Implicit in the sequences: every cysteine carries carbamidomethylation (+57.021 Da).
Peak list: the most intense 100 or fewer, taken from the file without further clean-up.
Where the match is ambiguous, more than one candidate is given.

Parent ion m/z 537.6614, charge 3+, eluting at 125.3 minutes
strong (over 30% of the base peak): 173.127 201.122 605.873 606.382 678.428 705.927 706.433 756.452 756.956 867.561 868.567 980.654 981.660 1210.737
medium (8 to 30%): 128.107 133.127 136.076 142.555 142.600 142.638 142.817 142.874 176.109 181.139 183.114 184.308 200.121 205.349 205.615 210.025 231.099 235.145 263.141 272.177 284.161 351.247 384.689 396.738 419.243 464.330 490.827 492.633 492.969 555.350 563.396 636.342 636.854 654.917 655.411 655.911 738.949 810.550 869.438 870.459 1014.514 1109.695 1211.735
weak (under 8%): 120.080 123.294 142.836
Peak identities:
181.139: y1
351.247: y3
464.330: y4
563.396: y5
678.428: y6
810.550: y7
867.561: y8
980.654: y9
490.827: y9²⁺
1109.695: y10
555.350: y10²⁺
1210.737: y11
605.873: y11²⁺
655.411: y12²⁺
705.927: y13²⁺
756.452: y14²⁺
201.122: b2
183.114: b2-H2O
284.161: b3-H2O
173.127: a2
231.099: int. TE
655.911: y12²⁺ M+1
706.433: y13²⁺ M+1
756.956: y14²⁺ M+1
868.567: y8 M+1
981.660: y9 M+1
1211.735: y11 M+1
Possible identities:
#1 VTTVTEIGK[Label:2H(4)]DVIGLR[Label:13C(6)], 99%
Mods: a SILAC label on K9 and a heavy SILAC label on R15 | Elemental formula: C64[13C]6H121[2H]4N19O23 | Monoisotopic mass: 1609.9648 Da | Mass error: -1.5 ppm | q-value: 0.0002 | Protein match: Coatomer subunit alpha (COPA, P53621) | Protein positions: 1203-1217 | Species: Homo sapiens | Observed mass: 1609.962 Da | Residues the ladder does not order: G13-L14

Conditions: Sample origin: Homo sapiens. Sample details: strain: HEK293T; material: cells; extract: FLAG pull-down of PP7-tagged RNA. Proteins were digested with trypsin. MS2 spectra: HCD, acquired on Orbitrap Fusion.